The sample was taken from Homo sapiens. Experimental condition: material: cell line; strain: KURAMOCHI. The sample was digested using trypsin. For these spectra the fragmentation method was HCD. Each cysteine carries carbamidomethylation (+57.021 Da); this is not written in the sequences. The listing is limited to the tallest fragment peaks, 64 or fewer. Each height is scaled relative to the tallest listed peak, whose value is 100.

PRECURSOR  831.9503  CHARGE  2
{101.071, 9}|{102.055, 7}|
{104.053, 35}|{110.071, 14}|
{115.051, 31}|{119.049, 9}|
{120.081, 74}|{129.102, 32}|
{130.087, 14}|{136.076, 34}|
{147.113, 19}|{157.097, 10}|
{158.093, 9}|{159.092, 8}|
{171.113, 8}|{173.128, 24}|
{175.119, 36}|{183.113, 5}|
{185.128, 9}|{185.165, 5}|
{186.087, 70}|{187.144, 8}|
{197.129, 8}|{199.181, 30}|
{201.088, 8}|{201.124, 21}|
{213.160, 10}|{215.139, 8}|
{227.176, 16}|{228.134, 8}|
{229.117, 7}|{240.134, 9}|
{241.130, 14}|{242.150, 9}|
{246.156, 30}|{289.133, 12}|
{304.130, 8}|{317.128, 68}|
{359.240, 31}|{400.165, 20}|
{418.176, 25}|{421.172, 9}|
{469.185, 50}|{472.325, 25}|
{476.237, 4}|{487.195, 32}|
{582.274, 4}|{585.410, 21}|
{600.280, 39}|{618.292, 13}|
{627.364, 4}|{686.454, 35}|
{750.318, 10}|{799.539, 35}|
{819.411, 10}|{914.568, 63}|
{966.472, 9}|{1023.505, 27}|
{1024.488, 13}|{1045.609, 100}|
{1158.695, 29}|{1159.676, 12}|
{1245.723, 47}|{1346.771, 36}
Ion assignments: 104.053 immonium M, 115.051 b1+, 158.093 a2+, 173.128 internal SL-CO, 175.119 y1+, 183.113 internal SL-H2O, 185.128 internal LA, 186.087 b2+, 187.144 internal LT-CO, 197.129 internal LT-H2O, 199.181 internal LL-CO, 201.124 internal SL, 215.139 internal LT, 227.176 internal LL, 229.117 internal DL, 246.156 y2+, 289.133 a3+, 304.130 internal AMT, 317.128 b3+, 359.240 y3+, 400.165 b4-H2O+, 418.176 b4+, 472.325 y4+, 487.195 b5-H2O+, 585.410 y5+, 600.280 b6-H2O+, 618.292 b6+, 686.454 y6+, 799.539 y7+, 914.568 y8+, 1045.609 y9+, 1158.695 y10+, 1245.723 y11+, 1346.771 y12+
Proposed peptide: [Carbamyl]-AAMTSLMDLTLLLAR, 99%
Explained intensity: 68%
From protein: Tubulin-specific chaperone D (TBCD, Q9BTW9)
Protein's organism: Homo sapiens